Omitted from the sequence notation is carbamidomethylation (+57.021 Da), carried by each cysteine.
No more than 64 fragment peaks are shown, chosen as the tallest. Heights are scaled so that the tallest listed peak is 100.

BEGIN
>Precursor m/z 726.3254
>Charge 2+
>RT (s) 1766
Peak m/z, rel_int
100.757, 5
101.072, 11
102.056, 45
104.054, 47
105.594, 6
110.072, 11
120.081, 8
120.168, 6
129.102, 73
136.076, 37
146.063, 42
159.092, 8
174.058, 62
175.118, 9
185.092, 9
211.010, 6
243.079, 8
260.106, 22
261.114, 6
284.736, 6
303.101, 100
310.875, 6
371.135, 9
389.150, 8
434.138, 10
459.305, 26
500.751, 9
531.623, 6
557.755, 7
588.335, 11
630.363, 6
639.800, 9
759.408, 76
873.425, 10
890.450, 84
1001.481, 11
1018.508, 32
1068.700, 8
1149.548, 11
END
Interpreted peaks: y4 459.305 | y7 759.408 | y8 890.450 | y9 1018.508 | y10 1149.548 | y11^2 639.800 | b1 174.058 | b2 303.101 | b3 434.138 | y1-H2O 129.102 | y8-NH3 873.425 | y9-NH3 1001.481 | y9-H2O^2 500.751 | a1 146.063 | int MQ 260.106 | int EMQ-H2O 371.135 | int EMQ 389.150 | immonium Q 101.072 | immonium E 102.056 | immonium M 104.054
Assignment: (+42.01)-MEMQMGNEGRVK
Confidence: high
Other possibilities: none found
Mods: acetylation on the N-terminus
Mass error: -0.3 ppm
Source protein: Junction plakoglobin (PLAK, B5X4L1)
Order not shown by the fragments: G6-E8, G9-K12

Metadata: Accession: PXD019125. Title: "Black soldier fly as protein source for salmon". The material is from Salmo salar. Sample conditions: material: skin mucus; time: 7 weeks of feeding. Digested with trypsin. Data were collected with HCD fragmentation on Q Exactive.